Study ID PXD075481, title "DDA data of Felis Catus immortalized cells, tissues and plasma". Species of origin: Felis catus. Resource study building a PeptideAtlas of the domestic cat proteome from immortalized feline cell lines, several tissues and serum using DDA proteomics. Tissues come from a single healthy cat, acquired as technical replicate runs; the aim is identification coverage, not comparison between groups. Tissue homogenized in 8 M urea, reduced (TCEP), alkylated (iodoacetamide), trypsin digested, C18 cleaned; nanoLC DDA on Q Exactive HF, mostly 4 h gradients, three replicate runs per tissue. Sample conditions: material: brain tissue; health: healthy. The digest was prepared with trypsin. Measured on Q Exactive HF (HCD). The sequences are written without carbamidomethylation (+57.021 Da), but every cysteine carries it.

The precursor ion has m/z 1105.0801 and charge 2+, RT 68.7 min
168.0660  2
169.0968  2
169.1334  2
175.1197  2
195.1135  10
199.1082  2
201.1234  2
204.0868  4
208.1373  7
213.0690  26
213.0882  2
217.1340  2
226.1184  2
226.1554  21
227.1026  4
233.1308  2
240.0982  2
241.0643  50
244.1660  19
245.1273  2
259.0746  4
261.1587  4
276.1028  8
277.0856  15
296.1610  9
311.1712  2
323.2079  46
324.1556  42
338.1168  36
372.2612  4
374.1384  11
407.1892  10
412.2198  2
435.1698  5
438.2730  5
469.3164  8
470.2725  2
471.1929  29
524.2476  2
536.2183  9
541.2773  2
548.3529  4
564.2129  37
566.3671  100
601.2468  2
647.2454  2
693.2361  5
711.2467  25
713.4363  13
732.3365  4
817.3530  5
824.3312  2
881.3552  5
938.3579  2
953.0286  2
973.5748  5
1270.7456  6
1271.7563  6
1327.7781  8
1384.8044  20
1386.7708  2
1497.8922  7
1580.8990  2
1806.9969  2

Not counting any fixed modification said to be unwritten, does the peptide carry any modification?
Nope.

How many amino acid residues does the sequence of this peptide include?
Peptide length = 20 residues.

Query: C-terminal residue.
Lysine, symbol K.

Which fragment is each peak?
- 226.16: y2-H2O
- 244.17: y2
- 323.21: int. PPK
- 324.16: int. PPE
- 372.26: y3
- 469.32: y4
- 566.37: y5
- 713.44: y6
- 1270.75: y11
- 1271.76: y11 isotope
- 1327.78: y12
- 1384.80: y13
- 1497.89: y14

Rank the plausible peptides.
CPPPEMLGGPSIFIFPPKPK, probability 99%